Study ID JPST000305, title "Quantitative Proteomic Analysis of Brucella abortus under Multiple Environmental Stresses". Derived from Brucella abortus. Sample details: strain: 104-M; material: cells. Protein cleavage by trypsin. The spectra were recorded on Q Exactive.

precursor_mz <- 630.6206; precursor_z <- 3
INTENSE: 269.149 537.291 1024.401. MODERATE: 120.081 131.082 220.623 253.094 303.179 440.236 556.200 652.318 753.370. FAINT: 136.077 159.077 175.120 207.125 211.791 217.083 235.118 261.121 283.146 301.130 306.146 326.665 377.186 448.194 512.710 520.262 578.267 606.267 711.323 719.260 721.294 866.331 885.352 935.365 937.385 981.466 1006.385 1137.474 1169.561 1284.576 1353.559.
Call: SAFYHDSTDITDPHQR (0.99)
Modifications: none | Elemental formula: C81H116N24O29 | Monoisotopic mass: 1888.8340 Da | Matched intensity: 88% | Measured neutral mass: 1888.840 Da | Cleavage: one end was not made by the enzyme | Order not fixed by the main ion series: S1-A2, S7-T8
Identified fragments: 120.081 (F immonium) | 131.082 (a2) | 136.077 (Y immonium) | 159.077 (b2) | 175.120 (y1) | 207.125 (internal PH-CO) | 217.083 (internal TD) | 220.623 (y3 2+) | 235.118 (internal PH) | 253.094 (internal HD) | 269.149 (y4 2+) | 301.130 (internal YH) | 303.179 (y2) | 306.146 (b3) | 326.665 (y5 2+) | 377.186 (y6 2+) | 440.236 (y3) | 512.710 (b9 2+) | 520.262 (y4-NH3) | 537.291 (y4) | 606.267 (b5) | 652.318 (y5) | 711.323 (y12 2+) | 721.294 (b6) | 753.370 (y6) | 981.466 (y8) | 1006.385 (b9-H2O) | 1024.401 (b9) | 1137.474 (b10) | 1169.561 (y10) | 1284.576 (y11) | 1353.559 (b12)